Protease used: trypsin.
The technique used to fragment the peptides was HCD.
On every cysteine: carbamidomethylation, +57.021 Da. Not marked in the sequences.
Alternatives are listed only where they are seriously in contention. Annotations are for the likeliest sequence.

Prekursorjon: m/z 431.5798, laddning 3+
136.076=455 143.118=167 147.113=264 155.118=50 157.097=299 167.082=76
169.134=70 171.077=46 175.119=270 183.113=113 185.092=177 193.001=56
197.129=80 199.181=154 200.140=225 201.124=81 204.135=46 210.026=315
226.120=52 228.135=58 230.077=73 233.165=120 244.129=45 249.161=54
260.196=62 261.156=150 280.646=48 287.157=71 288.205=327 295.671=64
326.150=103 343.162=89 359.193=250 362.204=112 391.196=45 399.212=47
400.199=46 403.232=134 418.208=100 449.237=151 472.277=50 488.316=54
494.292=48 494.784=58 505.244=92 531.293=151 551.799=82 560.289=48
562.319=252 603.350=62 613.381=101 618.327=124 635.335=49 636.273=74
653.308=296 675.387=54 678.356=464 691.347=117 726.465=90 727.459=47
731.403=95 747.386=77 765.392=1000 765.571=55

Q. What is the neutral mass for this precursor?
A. 1291.718 Da [(m/z − 1.00728) × 3].

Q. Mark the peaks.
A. y1 at 147.113, y2 at 261.156, y3 at 362.204, y4 at 449.237, y5 at 562.319, b3 at 391.196, b4 at 505.244, b5 at 618.327, b6 at 731.403, y2-NH3 at 244.129

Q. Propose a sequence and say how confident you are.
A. FKDNIIISTNK, probability 99%

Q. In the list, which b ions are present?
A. b3, b4, b5 and b6.

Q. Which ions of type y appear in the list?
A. y1, y2, y3, y4 and y5.

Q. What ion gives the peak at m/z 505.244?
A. m/z 505.244 is assigned as b4, that is, the first 4 residues (FKDN), charge 1+.

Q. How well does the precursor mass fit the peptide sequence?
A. From the calculated m/z, 431.5785, an error of +3.1 ppm follows.